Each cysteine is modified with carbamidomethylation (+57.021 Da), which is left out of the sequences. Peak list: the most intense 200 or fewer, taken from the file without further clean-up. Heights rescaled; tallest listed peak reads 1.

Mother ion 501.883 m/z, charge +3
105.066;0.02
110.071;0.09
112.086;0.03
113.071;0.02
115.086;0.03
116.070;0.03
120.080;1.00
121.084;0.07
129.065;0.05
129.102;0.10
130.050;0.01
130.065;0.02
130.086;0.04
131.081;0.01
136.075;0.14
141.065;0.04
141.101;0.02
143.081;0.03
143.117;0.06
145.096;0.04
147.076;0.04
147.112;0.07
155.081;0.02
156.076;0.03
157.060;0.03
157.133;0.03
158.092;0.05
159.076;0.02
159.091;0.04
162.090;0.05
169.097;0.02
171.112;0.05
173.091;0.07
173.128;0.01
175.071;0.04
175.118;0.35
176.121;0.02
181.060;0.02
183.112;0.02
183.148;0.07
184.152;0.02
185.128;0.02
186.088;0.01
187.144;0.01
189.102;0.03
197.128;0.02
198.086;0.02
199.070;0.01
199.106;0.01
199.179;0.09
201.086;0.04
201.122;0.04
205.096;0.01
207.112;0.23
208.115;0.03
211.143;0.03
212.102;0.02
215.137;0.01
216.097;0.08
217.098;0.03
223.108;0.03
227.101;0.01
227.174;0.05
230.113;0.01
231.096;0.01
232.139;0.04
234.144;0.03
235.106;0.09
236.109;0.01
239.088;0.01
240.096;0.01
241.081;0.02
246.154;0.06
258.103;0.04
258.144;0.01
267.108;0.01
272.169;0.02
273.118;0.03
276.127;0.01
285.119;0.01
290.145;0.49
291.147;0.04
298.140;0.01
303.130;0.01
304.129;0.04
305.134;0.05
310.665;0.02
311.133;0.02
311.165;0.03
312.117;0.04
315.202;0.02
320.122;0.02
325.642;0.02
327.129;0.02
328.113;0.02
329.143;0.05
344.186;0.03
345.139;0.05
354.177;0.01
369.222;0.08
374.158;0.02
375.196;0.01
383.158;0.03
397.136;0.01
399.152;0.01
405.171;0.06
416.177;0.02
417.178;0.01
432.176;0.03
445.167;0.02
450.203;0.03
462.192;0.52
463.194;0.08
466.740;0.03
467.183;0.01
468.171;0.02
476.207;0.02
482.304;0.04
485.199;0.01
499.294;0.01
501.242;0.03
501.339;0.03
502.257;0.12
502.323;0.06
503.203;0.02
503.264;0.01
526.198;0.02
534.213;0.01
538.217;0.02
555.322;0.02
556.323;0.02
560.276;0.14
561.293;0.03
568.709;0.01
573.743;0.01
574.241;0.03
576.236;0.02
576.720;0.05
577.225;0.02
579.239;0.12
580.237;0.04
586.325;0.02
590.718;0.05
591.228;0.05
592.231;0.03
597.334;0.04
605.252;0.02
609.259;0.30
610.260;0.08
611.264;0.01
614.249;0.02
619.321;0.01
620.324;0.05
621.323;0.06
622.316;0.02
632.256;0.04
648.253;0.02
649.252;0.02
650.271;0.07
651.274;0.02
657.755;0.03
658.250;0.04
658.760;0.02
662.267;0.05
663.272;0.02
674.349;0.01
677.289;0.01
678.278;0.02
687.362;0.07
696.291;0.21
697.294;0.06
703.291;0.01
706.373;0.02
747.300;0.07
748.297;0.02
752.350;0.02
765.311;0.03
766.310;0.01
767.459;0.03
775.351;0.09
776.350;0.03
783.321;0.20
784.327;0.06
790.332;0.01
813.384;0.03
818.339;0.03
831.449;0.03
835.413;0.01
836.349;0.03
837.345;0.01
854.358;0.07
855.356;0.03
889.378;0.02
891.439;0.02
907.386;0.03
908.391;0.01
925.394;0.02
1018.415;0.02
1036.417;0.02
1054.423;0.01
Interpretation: FSSQEAASSFGDDR
Estimated probability: 99%
Lower-ranked matches: none found
Elemental formula: C62H90N18O26
Theoretical neutral mass: 1502.6274 Da
Share of listed intensity explained: 57%
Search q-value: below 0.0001
Protein: Propionyl-CoA carboxylase alpha chain, mitochondrial (Pcca, Q91ZA3)
Protein's organism: Mus musculus
Residues whose order the peaks leave open: F1-S2, S3-E5
Peak labels: R-NH3 immonium (112.086), internal AA-CO (115.086), F immonium (120.080), F immonium isotope (121.084), internal AS-CO (131.081), internal AS-H2O (141.065), internal AA (143.081), internal SS-CO (147.076), internal SS-H2O (157.060), y1-NH3 (158.092), internal AS (159.076), internal EA-CO (173.091), internal SS (175.071), y1 (175.118), y1 isotope (176.121), internal SQ-H2O (198.086), internal EA (201.086), internal FG (205.096), a2 (207.112), a2 isotope (208.115), internal AAS-H2O (212.102), internal SQ (216.097), internal SQ isotope (217.098), internal AAS (230.113), b2 (235.106), b2 isotope (236.109), y2-NH3 (273.118), internal SSQ-H2O (285.119), y2 (290.145), y2 isotope (291.147), internal SSQ (303.130), b3-H2O (304.129), y5++ (305.134), internal QEA-H2O (311.133), internal FGD (320.122), internal SQE-H2O (327.129), internal QEA (329.143), internal SQE (345.139), y7-H2O++ (383.158), y3 (405.171), internal SQEA (416.177), internal SQEA isotope (417.178), y4-NH3 (445.167), y4 (462.192), y4 isotope (463.194), b5 (579.239), b5 isotope (580.237), y5 (609.259), y5 isotope (610.260), y5 2nd isotope (611.264), b6 (650.271), b6 isotope (651.274), y6-H2O (678.278), y6 (696.291), y6 isotope (697.294), y7-H2O (765.311), y7-H2O isotope (766.310), y7 (783.321), y7 isotope (784.327), b8-H2O (790.332), y8-H2O (836.349), y8-H2O isotope (837.345), y8 (854.358), y8 isotope (855.356), y9-H2O (907.386), y9-H2O isotope (908.391), y9 (925.394)

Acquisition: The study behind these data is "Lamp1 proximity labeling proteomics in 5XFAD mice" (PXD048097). The sample was obtained from Mus musculus. Sample conditions: treatment: proximity labeling with Lamp1 bait. The digestion used trypsin. Note that the data were acquired on Q Exactive with HCD fragmentation.